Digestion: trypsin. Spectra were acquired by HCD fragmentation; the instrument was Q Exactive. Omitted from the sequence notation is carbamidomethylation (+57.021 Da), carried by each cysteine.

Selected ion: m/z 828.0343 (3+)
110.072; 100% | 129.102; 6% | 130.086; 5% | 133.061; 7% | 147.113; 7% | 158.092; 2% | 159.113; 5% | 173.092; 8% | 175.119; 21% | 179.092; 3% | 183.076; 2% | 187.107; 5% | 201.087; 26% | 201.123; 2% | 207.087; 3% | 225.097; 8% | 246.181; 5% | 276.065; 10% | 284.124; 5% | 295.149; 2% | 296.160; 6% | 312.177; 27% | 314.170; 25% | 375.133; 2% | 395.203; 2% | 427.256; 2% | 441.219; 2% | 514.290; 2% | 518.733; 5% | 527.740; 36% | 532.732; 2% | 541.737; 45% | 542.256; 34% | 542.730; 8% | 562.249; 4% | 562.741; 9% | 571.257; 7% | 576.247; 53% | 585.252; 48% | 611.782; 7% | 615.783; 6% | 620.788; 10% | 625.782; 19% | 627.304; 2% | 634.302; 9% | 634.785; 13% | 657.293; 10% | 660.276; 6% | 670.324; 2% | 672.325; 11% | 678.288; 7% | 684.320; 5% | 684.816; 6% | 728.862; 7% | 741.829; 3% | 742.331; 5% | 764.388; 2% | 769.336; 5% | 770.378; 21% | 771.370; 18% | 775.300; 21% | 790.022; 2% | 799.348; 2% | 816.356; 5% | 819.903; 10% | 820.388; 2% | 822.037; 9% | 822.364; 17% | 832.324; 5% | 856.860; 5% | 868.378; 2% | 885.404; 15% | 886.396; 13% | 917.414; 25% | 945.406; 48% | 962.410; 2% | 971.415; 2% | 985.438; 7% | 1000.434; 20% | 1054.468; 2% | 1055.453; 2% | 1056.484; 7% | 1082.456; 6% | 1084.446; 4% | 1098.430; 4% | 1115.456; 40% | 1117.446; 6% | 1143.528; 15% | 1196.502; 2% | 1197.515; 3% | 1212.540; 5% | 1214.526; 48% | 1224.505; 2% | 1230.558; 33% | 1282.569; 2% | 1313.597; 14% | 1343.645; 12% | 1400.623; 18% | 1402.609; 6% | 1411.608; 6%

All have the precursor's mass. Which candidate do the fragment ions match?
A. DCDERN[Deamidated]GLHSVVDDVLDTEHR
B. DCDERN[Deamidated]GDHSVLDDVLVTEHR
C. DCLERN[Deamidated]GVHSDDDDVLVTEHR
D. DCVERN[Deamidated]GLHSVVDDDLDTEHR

It's D: DCVERN[Deamidated]GLHSVVDDDLDTEHR.

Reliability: high, 99%
Identified fragments: 110.072 H immonium; 576.247 b10-18(2+); 585.252 b10(2+); 1214.526 y10; 945.406 b8; 541.737 b9(2+); 1115.456 y9; 312.177 y2; 314.170 VVD internal; 917.414 a8; 770.378 y6; 775.300 b6; 175.119 y1; 1000.434 y8; 625.782 b11-18(2+); 1400.623 y12; 822.364 precursor-17(3+); 885.404 y7; 1313.597 y11; 634.785 b11(2+); 276.065 b2; 657.293 y5; 225.097 HS internal; 660.276 b5; 684.816 b12(2+) M+1; 1082.456 b9; 856.860 b15(2+); 832.324 b7; 684.320 b12(2+); 187.107 SV internal; 159.113 SV-28 internal; 1098.430 y9-17; 207.087 HS-18 internal; 741.829 b13(2+); 532.732 b9-18(2+); 375.133 b3; 868.378 y7-17; 158.092 y1-17; 962.410 b17-17(2+); 799.348 b14(2+); 395.203 GLHS internal; 1054.468 a9; 441.219 y3; 295.149 y2-17